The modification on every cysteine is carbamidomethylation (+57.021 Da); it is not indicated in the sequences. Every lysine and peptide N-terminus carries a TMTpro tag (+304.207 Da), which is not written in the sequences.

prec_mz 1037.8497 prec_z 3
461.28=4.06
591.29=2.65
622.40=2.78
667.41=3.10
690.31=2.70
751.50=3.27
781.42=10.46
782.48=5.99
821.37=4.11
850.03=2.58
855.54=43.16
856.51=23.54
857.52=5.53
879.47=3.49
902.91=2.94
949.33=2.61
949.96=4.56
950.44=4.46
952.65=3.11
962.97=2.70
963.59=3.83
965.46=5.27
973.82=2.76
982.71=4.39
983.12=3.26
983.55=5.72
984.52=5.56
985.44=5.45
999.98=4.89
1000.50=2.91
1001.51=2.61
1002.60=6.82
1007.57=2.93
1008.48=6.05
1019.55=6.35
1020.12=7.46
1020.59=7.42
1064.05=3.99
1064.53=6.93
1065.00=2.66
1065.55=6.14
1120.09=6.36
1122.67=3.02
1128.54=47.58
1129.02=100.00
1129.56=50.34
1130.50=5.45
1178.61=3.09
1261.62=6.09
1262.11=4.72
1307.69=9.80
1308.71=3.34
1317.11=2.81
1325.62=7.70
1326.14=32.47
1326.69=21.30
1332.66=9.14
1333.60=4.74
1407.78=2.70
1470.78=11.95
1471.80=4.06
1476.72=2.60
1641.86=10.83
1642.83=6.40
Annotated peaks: b3 at 622.40, b4 at 751.50, y7 at 781.42, y7+i at 782.48, y14(2+) at 821.37, b5 at 879.47, y15(2+) at 902.91, y8-18 at 965.46, y8 at 983.55, b6 at 1008.48, b8 at 1178.61, b9 at 1307.69, b9+i at 1308.71, y11 at 1332.66, y11+i at 1333.60, b10 at 1470.78, b10+i at 1471.80, y14 at 1641.86, y14+i at 1642.83
Top candidate: VFAEQEGLEYPLVSDFW[+15.9949]PHGEVSR
Posterior probability: 40%
Other contenders: something else (confidence 60%)
Measured neutral mass: 3110.527 Da

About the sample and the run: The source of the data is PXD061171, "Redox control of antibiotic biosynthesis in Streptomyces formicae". Taxonomy: Streptomyces formicae. Recorded for this sample: material: whole-cell biomass; medium: SFM agar; time: 5 days growth. The digest was prepared with trypsin. The mass spectrometer used was Orbitrap Eclipse, with CID as the fragmentation method. Fragment tolerance: 0.5 m/z.